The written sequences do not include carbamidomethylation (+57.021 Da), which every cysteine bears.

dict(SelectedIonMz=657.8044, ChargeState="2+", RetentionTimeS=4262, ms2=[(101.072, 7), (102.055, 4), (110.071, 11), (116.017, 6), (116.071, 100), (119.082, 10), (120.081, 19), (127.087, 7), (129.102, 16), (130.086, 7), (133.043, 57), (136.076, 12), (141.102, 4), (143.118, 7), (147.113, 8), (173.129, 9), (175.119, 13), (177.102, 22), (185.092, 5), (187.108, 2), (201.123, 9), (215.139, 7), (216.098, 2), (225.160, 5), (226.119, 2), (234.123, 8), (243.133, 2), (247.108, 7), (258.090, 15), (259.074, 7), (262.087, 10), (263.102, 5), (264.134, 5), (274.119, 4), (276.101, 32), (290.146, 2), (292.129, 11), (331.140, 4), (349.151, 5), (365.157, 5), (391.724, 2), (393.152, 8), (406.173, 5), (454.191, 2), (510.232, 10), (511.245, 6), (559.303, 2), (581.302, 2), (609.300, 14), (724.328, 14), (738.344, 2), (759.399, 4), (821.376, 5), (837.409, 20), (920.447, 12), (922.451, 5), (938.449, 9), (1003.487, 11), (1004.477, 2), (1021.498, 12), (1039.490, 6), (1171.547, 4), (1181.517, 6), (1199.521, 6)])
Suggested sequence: VTGDHVDLTTCP, 99%
Elemental formula: C54H87N15O21S
Precursor mass error: +1.6 ppm
Cleavages seen: 8 of 11
Source protein: Cystatin-M (CST6, Q15828)
Measured neutral mass: 1313.594 Da
Peptide ends: one end was not made by the enzyme
Residues the ladder does not order: V1-T2, G3-H5
What each peak is: [(110.071, "H immonium"), (116.071, "y1"), (133.043, "C(cam) immonium"), (173.129, "a2"), (201.123, "b2"), (215.139, "int(LT)"), (258.090, "y2-18"), (262.087, "int(TC)"), (276.101, "y2"), (510.232, "b5"), (511.245, "b10-18^2+"), (581.302, "a6"), (609.300, "b6"), (724.328, "b7"), (837.409, "b8"), (920.447, "b9-18"), (938.449, "b9"), (1021.498, "b10-18"), (1039.490, "b10"), (1171.547, "a11"), (1181.517, "b11-18"), (1199.521, "b11")]

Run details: Sample: Homo sapiens. Sample details: material: skin stratum corneum (tape strip); clinical group: normal skin. Enzyme: trypsin. The measurements used Q Exactive as the mass spectrometer and HCD for fragmentation.